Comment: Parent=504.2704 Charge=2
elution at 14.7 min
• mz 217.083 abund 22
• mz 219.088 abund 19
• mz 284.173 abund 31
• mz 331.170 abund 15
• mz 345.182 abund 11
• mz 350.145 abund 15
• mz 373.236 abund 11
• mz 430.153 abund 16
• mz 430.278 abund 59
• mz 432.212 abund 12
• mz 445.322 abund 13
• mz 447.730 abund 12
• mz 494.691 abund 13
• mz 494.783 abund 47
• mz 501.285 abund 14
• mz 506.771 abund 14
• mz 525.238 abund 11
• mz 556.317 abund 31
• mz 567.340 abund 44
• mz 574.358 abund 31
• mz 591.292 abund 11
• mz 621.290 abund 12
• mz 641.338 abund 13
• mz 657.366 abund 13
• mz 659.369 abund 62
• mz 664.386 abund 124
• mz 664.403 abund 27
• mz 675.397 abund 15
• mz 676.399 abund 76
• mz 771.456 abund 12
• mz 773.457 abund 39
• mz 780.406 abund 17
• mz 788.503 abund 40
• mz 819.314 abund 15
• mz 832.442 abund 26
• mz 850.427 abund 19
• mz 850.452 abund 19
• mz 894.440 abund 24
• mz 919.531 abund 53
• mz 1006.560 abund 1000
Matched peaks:
mz,ion
430.278,y_4
567.340,y_5
284.173,y_5²⁺
664.386,y_6
894.440,y_8
447.730,y_8²⁺
Candidates:
1. IDDPHLAAR: 90%
Monoisotopic mass: 1006.5196 Da; Bonds covered: 4 of 8; Protein: Transcriptional regulator, TetR family (BruAb1_1398, Q57CA6); Position in protein: 180-188; Neutral mass: 1006.526 Da; Order not shown by the fragments: L6-R9

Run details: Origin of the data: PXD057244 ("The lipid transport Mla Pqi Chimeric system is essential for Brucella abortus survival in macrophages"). Source organism: Brucella abortus. Sample details: material: cell lysate; extract: Strep-tag affinity pull-down of MpcA (MagStrep XT beads). Digestion protease: trypsin. Tandem mass spectra were obtained on timsTOF Pro.